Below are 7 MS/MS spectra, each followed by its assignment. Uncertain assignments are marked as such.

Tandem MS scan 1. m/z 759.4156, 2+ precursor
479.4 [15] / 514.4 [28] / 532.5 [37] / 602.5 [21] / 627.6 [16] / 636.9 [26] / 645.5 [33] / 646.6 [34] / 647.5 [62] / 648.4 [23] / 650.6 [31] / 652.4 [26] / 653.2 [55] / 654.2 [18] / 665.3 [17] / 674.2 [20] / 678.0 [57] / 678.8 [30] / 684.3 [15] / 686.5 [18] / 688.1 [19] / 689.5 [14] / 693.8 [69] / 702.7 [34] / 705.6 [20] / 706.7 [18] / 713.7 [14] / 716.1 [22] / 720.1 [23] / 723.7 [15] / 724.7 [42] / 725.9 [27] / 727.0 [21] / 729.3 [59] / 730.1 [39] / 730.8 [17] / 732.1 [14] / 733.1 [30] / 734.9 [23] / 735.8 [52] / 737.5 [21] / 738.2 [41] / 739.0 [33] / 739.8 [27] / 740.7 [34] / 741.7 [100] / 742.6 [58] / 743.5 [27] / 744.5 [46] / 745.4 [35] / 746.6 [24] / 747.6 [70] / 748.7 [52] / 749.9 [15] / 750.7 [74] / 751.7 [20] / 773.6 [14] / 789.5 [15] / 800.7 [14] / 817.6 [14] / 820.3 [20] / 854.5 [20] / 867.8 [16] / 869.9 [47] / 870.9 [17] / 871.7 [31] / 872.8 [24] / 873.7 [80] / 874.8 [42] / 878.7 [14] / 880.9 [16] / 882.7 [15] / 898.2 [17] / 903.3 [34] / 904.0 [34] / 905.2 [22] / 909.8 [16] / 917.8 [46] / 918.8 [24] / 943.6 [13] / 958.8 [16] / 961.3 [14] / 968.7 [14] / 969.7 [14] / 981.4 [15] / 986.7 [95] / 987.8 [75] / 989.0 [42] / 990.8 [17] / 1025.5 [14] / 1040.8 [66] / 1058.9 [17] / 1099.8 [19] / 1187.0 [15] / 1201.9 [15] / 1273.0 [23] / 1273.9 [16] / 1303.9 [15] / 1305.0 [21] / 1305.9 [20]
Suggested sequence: SPFSIIILDDIER
Confidence: confident, 99%
Error: +1.9 ppm
Annotation:
514.4  b5-H2O or y4-H2O
532.5  y4 or b5
627.6  b6-H2O
645.5  b6
647.5  y5
648.4  y5 iso1
716.1  y12++
750.7  precursor-H2O++
871.7  b8
873.7  y7
874.8  y7 iso1
968.7  b9-H2O or y8-H2O
986.7  y8
987.8  y8 iso1
1099.8  y9
1187.0  y10

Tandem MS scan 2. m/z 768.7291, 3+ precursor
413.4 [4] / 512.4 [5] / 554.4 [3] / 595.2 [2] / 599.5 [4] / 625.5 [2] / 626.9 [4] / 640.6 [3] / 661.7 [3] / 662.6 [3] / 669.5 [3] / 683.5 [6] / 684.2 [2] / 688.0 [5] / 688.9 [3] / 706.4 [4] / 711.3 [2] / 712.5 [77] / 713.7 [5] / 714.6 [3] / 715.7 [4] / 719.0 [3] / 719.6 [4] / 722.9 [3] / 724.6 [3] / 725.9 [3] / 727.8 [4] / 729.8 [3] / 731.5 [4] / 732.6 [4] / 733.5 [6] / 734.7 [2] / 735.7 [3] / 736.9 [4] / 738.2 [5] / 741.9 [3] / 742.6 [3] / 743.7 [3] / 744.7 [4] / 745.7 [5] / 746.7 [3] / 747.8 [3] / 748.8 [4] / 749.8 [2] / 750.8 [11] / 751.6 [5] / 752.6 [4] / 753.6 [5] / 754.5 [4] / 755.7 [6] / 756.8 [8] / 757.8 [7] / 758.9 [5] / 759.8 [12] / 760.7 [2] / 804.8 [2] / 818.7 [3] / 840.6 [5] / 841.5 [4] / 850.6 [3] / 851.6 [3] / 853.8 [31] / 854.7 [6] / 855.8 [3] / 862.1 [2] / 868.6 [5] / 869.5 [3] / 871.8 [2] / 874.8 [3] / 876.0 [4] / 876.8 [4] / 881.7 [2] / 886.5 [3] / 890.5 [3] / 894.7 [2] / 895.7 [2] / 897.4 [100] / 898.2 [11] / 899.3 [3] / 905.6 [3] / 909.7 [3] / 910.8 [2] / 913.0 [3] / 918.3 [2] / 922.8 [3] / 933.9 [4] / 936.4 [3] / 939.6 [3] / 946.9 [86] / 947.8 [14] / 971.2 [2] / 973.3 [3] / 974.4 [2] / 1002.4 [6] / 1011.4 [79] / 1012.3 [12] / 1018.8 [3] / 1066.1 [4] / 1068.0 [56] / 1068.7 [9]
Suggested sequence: AVIEVSPDALELANEADTYRK
Confidence: leaning, 80%
Competing matches: none of these - doubtful, 20%
Annotation:
853.8  y15++
897.4  y16++
946.9  y17++
1011.4  y18++
1068.0  y19++

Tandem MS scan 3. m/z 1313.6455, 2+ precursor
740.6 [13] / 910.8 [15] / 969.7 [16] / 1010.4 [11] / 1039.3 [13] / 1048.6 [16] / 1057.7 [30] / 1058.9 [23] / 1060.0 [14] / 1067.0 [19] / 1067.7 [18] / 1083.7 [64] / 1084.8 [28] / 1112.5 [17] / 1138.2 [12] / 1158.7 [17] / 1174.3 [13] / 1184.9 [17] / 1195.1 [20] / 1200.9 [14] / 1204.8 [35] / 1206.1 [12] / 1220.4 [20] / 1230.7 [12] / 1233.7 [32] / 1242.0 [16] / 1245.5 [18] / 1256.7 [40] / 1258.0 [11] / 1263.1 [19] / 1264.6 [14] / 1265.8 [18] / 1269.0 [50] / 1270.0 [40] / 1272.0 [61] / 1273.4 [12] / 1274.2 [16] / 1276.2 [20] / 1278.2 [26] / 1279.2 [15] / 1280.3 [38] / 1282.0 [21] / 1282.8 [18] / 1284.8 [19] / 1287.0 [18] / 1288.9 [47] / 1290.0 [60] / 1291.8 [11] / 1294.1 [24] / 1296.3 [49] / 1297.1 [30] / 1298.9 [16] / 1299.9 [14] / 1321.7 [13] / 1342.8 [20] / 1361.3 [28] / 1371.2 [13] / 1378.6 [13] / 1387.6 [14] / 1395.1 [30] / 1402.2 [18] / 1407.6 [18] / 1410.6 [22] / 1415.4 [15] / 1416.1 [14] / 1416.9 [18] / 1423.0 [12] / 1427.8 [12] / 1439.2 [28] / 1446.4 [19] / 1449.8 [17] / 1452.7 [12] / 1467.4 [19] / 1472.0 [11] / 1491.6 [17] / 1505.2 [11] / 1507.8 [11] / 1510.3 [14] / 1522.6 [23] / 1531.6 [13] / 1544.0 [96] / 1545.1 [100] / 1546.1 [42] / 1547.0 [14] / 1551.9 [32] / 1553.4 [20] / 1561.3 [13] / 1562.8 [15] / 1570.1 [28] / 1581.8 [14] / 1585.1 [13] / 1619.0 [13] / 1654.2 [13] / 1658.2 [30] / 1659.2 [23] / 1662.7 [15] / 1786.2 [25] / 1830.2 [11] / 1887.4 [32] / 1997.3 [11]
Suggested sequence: FKAETYTQNPELFNELANGQSPK
Confidence: fairly confident, 90%
Error: +2.0 ppm
Annotation:
740.6  b6
969.7  b8
1057.7  y10
1083.7  b9
1084.8  b9 iso1
1204.8  y11
1291.8  b11-H2O
1423.0  b12
1544.0  y14
1545.1  y14 iso1
1570.1  b13
1658.2  y15
1659.2  y15 iso1
1786.2  y16
1887.4  y17
1997.3  b17

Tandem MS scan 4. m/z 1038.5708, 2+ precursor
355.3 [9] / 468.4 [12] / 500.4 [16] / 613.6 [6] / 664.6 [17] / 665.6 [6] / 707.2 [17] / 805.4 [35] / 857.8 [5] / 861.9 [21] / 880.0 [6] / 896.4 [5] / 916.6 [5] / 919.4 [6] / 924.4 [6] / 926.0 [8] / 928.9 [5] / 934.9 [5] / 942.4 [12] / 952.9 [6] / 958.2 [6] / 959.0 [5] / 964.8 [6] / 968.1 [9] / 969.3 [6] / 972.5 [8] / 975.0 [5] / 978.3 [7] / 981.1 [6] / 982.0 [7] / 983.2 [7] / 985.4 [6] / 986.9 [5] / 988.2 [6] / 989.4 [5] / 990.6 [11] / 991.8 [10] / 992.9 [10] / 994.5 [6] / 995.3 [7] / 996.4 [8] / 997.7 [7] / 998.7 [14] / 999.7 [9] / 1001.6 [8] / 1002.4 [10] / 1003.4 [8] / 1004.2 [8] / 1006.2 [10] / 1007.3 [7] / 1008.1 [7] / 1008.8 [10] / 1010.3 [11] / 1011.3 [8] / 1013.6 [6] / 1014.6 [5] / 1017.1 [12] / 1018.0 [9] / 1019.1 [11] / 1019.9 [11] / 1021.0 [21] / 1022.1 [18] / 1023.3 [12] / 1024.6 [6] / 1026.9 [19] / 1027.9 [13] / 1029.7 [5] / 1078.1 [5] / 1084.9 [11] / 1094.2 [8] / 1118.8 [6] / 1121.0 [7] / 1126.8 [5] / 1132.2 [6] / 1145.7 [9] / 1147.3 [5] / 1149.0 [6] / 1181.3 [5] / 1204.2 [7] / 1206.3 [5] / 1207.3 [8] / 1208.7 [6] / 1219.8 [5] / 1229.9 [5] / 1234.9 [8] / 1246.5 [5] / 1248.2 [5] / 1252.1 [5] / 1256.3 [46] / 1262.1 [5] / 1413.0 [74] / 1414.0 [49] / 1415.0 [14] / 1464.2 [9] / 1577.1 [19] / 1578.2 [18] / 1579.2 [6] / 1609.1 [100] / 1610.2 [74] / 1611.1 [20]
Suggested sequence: ILQIPVPSSDGNEILPQGAK
Confidence: fairly confident, 90%
Error: +0.4 ppm
Annotation:
355.3  b3
468.4  b4
500.4  y5
613.6  y6
664.6  b6
665.6  b6 iso1
707.2  y14++
805.4  y16++
861.9  y17++
926.0  y18++
1008.8  y10-H2O
1026.9  y10
1027.9  y10 iso1
1413.0  y14
1414.0  y14 iso1
1464.2  b14
1577.1  b15
1578.2  b15 iso1
1609.1  y16
1610.2  y16 iso1

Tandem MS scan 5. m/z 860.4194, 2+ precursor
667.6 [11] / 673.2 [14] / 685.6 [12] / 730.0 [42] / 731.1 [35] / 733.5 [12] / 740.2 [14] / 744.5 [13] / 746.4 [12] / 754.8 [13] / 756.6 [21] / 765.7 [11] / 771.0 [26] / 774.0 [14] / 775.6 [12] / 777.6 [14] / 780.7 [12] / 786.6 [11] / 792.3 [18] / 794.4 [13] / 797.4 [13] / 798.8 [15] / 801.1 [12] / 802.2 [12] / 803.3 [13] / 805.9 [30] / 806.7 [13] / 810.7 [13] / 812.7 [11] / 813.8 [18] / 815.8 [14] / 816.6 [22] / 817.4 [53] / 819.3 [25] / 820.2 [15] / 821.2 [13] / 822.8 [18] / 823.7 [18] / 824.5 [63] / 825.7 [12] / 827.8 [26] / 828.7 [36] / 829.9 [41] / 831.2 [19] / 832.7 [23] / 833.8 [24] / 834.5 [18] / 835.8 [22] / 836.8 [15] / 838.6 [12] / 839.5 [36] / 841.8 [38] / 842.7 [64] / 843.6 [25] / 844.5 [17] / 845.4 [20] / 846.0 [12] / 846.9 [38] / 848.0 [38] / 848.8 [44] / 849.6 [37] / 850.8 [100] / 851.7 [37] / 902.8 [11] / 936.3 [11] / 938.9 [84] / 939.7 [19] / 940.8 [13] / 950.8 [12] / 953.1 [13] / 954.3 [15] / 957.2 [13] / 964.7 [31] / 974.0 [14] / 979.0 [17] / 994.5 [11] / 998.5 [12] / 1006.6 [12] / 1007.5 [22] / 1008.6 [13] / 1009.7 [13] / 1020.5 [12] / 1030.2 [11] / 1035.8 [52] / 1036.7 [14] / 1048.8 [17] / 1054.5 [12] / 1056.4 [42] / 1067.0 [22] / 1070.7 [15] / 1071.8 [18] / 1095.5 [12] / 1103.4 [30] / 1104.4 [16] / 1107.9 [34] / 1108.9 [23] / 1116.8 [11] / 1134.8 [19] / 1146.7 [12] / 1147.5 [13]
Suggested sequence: TLEELVADGDSSLENK
Confidence: fairly confident, 90%
Error: +1.9 ppm
Annotation:
667.6  b6-H2O
685.6  b6
756.6  b7
849.6  y8
964.7  y9
1035.8  y10
1036.7  y10 iso1
1134.8  y11

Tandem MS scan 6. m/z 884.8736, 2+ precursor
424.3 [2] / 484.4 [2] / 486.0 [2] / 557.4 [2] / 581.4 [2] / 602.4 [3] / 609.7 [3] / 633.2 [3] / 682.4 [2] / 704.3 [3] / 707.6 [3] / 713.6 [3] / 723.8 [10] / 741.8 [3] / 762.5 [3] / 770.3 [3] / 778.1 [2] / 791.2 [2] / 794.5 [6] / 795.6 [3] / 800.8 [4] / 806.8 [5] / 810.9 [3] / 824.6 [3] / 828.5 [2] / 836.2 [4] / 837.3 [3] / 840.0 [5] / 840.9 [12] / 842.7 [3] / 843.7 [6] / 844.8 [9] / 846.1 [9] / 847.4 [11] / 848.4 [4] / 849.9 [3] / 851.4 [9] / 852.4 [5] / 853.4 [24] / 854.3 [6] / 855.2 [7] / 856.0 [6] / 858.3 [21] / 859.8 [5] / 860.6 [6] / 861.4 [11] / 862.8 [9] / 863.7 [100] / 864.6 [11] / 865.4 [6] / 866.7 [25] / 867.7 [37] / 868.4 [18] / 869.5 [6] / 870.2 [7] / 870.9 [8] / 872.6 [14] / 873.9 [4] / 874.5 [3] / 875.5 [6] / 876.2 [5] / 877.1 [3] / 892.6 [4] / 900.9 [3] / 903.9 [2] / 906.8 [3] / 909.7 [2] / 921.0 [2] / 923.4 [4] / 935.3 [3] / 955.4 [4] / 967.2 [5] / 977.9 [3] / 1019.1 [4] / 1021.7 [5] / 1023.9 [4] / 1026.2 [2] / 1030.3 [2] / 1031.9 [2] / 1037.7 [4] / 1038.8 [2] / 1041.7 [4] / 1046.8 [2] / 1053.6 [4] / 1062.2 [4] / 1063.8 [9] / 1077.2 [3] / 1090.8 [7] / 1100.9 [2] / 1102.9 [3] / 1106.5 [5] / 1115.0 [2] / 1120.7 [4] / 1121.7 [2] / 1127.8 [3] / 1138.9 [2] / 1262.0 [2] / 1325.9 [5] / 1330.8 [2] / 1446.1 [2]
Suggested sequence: EGEEGM[Oxidation]VDQAQATMEK
Confidence: leaning, 65%
Competing matches: EGEEGMVDQAQATM[Oxidation]EK - doubtful, 20%
The peaks do not settle the modification site.
Annotation, taking the likeliest candidate: no assignments

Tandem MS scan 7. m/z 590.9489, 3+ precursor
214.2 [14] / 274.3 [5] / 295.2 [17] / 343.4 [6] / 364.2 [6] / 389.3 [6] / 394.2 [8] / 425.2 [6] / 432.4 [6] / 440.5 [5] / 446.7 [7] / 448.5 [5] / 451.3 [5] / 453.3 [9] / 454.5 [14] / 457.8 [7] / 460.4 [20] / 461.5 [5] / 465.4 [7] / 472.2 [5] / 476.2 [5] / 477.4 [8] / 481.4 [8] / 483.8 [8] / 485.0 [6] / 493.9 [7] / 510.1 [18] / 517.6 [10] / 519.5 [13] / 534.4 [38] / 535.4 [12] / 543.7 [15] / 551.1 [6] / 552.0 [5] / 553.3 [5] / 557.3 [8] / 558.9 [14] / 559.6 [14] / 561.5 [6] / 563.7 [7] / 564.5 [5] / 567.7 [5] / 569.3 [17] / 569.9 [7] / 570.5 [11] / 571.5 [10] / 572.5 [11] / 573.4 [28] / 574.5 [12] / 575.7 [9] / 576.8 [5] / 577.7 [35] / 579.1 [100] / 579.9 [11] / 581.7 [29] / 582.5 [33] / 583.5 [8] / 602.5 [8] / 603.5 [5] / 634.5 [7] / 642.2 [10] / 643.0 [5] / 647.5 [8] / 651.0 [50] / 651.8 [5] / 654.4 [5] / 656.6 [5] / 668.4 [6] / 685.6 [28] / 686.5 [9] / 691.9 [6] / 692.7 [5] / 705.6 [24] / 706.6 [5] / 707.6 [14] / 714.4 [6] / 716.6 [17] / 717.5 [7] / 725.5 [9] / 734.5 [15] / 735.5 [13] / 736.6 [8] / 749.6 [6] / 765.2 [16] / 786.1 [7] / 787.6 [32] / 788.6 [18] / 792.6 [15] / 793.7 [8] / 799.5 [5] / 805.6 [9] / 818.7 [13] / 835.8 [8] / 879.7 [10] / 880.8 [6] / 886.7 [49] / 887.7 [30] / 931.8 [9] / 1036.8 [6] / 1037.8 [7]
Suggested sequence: LSDTAVM[Oxidation]ASSGFQADVR
Confidence: confident, 99%
Error: -0.3 ppm
Annotation:
274.3  y2
440.5  y8++
460.4  y4
461.5  y4 iso1
510.1  b11-H2O++
519.5  y10++
734.5  b7
786.1  y15++
787.6  b8-H2O
788.6  b8-H2O iso1
792.6  y7
793.7  y7 iso1
805.6  b8
879.7  y8
880.8  y8 iso1

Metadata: The sample is from Selaginella moellendorffii. Digestion: trypsin. MS used: Orbitrap Fusion Lumos. Expect fragment mass errors of up to 0.5 m/z.